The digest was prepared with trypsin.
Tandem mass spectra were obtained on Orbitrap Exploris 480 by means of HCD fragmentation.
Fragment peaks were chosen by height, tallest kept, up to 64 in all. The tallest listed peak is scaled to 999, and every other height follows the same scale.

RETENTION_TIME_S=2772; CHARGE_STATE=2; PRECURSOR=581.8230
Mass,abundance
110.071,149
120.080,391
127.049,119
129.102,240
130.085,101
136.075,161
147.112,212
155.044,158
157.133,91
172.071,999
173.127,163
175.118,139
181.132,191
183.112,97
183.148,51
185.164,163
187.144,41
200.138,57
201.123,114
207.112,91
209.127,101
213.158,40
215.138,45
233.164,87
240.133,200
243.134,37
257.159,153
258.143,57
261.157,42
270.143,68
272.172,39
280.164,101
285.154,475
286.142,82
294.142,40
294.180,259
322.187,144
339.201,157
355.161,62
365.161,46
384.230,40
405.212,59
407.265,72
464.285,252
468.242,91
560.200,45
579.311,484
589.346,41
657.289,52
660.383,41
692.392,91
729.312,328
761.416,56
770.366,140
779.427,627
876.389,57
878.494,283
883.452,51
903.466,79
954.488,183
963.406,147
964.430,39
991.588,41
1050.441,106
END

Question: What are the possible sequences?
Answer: GNLVSIN[Deamidated]GLFK
Assignment confidence: very high, 99%

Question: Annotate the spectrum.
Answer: imm(F) (120.08) | y1-H2O (129.10) | y1-NH3 (130.09) | y1 (147.11) | b2-NH3 (155.04) | b2 (172.07) | int SI-CO (173.13) | int SI-H2O (183.11) | int LV-CO (185.16) | int SI (201.12) | int LV (213.16) | int LF-CO (233.16) | a3 (257.16) | int LF (261.16) | b3 (285.15) | y2 (294.18) | y3 (407.27) | y4 (464.29) | y5 (579.31) | y6 (692.39) | y7-H2O (761.42) | y7 (779.43) | y8 (878.49)

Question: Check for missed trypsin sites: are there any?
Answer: No missed sites.